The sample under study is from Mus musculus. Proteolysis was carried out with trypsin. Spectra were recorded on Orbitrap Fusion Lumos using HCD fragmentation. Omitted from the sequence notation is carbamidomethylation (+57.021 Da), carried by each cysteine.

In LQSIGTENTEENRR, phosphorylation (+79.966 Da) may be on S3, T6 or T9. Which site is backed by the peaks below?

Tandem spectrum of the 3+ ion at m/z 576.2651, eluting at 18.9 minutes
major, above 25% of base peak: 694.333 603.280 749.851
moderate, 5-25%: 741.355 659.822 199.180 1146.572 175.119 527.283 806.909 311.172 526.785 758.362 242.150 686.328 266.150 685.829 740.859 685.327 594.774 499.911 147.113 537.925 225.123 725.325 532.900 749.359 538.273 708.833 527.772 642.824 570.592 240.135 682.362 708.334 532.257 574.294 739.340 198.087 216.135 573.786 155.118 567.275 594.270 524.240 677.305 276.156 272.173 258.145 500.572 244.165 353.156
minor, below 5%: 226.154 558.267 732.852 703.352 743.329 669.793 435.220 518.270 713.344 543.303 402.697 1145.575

y10++ at 603.280 and y11++ at 659.822 can be explained by S3 but not by T6. A modification at S3 accounts for y8++ at 524.240, y10++ at 603.280 and y11++ at 659.822, whereas one at T9 does not. The modification is placed on S3, which gives LQS[Phospho]IGTENTEENRR.

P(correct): 0.99
Fragment matches: {"694.333": "y12-H3PO4++", "603.280": "y10++", "659.822": "y11++", "175.119": "y1", "311.172": "b3-H3PO4", "758.362": "y13-H3PO4++", "242.150": "b2", "686.328": "y5-NH3", "685.327": "y5-H2O", "594.774": "y10-NH3++", "225.123": "b2-NH3", "570.592": "parent-NH3+++", "574.294": "y4", "594.270": "y10-H2O++", "524.240": "y8++", "703.352": "y5", "743.329": "y12++", "402.697": "y6++"}